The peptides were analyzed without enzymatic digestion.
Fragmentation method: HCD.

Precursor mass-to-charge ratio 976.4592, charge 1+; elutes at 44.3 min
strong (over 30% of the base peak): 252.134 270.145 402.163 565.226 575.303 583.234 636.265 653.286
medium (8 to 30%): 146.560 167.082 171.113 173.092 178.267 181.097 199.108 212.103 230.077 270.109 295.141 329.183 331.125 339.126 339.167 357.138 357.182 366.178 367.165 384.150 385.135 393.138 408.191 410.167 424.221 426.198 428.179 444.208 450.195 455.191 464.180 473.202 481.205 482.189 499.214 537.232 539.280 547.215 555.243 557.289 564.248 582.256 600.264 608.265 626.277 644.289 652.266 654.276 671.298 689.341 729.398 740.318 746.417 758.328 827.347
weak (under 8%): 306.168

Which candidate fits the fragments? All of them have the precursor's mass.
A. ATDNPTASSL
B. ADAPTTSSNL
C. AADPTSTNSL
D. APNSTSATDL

Option A.

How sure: 0.99
Fragment assignments: [(306.168, "y3"), (575.303, "y6"), (689.341, "y7"), (173.092, "b2"), (402.163, "b4"), (499.214, "b5"), (600.264, "b6"), (671.298, "b7"), (758.328, "b8"), (557.289, "y6-H2O"), (481.205, "b5-H2O"), (482.189, "b5-NH3"), (582.256, "b6-H2O"), (583.234, "b6-NH3"), (653.286, "b7-H2O"), (654.276, "b7-NH3"), (740.318, "b8-H2O"), (827.347, "b9-H2O"), (252.134, "PTA-H2O internal"), (270.145, "PTA internal"), (331.125, "TDN internal"), (428.179, "TDNP internal"), (444.208, "PTASS internal")]